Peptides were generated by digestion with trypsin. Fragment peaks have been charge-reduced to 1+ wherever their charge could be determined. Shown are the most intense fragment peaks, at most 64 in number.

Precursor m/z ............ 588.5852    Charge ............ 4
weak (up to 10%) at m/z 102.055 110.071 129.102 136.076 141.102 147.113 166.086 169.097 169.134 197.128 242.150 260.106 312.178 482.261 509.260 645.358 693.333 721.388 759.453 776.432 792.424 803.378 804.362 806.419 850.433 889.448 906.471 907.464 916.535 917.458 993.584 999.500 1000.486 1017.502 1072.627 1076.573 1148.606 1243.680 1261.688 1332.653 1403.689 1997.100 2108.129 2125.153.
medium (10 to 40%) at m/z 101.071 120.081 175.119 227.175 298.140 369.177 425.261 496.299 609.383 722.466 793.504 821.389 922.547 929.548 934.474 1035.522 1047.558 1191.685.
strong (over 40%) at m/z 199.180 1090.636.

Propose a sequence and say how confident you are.
ILQGSAHSGPVLTPAEALIAIHR
Match probability: 0.99

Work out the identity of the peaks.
{"Q immonium": 101.071, "E immonium": 102.055, "H immonium": 110.071, "int(PA-28)": 141.102, "int(PA)": 169.097, "int(PV-28)": 169.134, "y(1)": 175.119, "int(PV)": 197.128, "a(2)": 199.180, "b(2)": 227.175, "int(LQ)": 242.150, "int(PAE)": 298.140, "y(2)": 312.178, "int(PAEA)": 369.177, "y(3)": 425.261, "b(5)-17": 482.261, "y(4)": 496.299, "y(5)": 609.383, "y(6)": 722.466, "y(7)": 793.504, "y(8)": 922.547, "y(9)": 993.584, "b(11)": 1047.558, "y(10)-18": 1072.627, "y(10)": 1090.636, "y(11)": 1191.685, "b(13)-18": 1243.680, "b(13)": 1261.688, "y(20)": 1997.100, "y(21)-17": 2108.129, "y(21)": 2125.153}

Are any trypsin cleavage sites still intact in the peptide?
The peptide contains none.

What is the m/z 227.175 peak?
That's b(2) at m/z 227.175, in other words the first 2 residues (IL), charge 1+.

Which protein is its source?
Uncharacterized protein LOC104210037 (LOC104210037, A0A1U7V5Y3, Nicotiana sylvestris), residues 1118 to 1140 (not unique: other genes encoding it, 2).

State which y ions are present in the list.
y1, y2, y3, y4, y5, y6, y7, y8, y9, y10, y11, y20 and y21.